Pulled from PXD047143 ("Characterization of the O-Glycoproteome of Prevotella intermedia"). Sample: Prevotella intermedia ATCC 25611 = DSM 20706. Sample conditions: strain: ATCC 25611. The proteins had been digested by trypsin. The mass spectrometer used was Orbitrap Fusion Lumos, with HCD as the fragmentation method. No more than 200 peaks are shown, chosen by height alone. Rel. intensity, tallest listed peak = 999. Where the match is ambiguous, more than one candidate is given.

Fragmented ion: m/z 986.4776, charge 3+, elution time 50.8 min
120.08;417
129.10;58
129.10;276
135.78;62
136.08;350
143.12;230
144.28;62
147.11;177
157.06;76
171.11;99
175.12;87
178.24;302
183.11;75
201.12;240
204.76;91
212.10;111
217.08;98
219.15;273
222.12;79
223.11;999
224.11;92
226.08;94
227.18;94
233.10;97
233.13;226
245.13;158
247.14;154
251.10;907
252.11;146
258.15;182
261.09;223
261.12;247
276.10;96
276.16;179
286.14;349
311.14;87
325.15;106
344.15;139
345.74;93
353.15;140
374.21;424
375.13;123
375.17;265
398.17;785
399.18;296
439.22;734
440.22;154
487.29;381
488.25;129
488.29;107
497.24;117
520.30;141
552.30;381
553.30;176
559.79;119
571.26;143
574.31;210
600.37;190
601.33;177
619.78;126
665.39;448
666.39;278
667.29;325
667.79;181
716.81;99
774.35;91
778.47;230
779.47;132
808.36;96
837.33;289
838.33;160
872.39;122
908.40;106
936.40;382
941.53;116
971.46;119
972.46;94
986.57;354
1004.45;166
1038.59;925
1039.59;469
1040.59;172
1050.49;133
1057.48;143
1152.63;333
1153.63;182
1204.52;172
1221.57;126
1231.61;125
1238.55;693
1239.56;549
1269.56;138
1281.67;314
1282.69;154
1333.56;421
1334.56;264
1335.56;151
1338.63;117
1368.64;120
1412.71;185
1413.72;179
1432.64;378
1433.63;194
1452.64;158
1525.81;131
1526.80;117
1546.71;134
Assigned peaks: {"147.11": "y1", "276.16": "y2", "439.22": "y3", "552.30": "y4", "665.39": "y5", "778.47": "y6", "941.53": "y7", "1038.59": "y8", "1152.63": "y9", "1281.67": "y10", "1412.71": "y11", "1525.81": "y12", "251.10": "b2", "398.17": "b3", "497.24": "b4", "1057.48": "b9", "1204.52": "b10", "1333.56": "b11", "667.29": "b11(2+)", "1432.64": "b12", "716.81": "b12(2+)", "129.10": "y1-18", "258.15": "y2-18", "1269.56": "b11-64", "223.11": "a2", "183.11": "int. VT-18", "201.12": "int. VT", "212.10": "int. NP", "217.08": "int. TD", "219.15": "int. FV-28", "227.18": "int. IL", "233.10": "int. ME-28", "233.13": "int. PY-28", "245.13": "int. LM", "247.14": "int. FV", "261.09": "int. ME", "261.12": "int. PY", "311.14": "int. YF", "374.21": "int. PYI", "375.13": "int. MEN", "375.17": "int. NPY", "487.29": "int. PYIL", "488.25": "int. NPYI", "600.37": "int. PYILI", "120.08": "Imm-F", "136.08": "Imm-Y", "224.11": "a2 13C", "252.11": "b2 13C", "399.18": "b3 13C", "440.22": "y3 13C", "553.30": "y4 13C", "666.39": "y5 13C", "667.79": "b11(2+) 13C", "779.47": "y6 13C", "1039.59": "y8 13C", "1040.59": "y8 13C2", "1153.63": "y9 13C", "1282.69": "y10 13C", "1334.56": "b11 13C", "1335.56": "b11 13C2", "1413.72": "y11 13C"}
Peptide call: SYFVTDTDKM(ox)EVLMENPYILIYEK
Match confidence: 0.99
Not ruled out: none found
Molecular formula: C135H205N27O43S2
Mass error: -0.6 ppm
Bonds covered: 18 of 23
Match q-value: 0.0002
Order not shown by the fragments: S1-Y2, T5-K9